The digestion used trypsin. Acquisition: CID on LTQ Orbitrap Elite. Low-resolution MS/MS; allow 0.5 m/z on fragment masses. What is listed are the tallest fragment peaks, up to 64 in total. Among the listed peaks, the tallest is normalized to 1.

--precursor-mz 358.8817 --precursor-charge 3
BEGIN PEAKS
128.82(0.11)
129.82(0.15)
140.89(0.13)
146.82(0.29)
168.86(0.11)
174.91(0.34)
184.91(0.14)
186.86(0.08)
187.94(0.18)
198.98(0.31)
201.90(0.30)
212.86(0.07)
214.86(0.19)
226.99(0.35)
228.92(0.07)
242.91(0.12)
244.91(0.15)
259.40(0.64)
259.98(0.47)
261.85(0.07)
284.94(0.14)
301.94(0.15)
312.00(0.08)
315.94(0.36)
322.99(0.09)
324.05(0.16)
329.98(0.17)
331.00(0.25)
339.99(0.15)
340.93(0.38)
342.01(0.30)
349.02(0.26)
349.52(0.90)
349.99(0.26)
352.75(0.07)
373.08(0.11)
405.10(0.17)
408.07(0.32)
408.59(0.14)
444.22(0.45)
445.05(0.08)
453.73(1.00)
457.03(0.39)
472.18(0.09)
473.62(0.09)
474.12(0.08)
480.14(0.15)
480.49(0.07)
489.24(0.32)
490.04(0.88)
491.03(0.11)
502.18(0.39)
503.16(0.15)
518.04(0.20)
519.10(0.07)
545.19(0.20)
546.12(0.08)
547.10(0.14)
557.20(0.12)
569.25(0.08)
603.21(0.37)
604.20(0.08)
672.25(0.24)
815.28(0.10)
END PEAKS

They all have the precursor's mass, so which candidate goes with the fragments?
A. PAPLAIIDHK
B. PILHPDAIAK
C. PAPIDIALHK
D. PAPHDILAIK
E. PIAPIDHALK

Answer: D

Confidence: 0.99
Peak identities:
146.82 y1
259.98 y2
331.00 y3
444.22 y4
557.20 y5
672.25 y6
405.10 y7(2+)
453.73 y8(2+)
489.24 y9(2+)
168.86 b2
201.90 b4(2+)
518.04 b5
259.40 b5(2+)
315.94 b6(2+)
815.28 b8
408.07 b8(2+)
140.89 a2
352.75 parent-H2O(3+)
445.05 y4 iso1
519.10 b5 iso1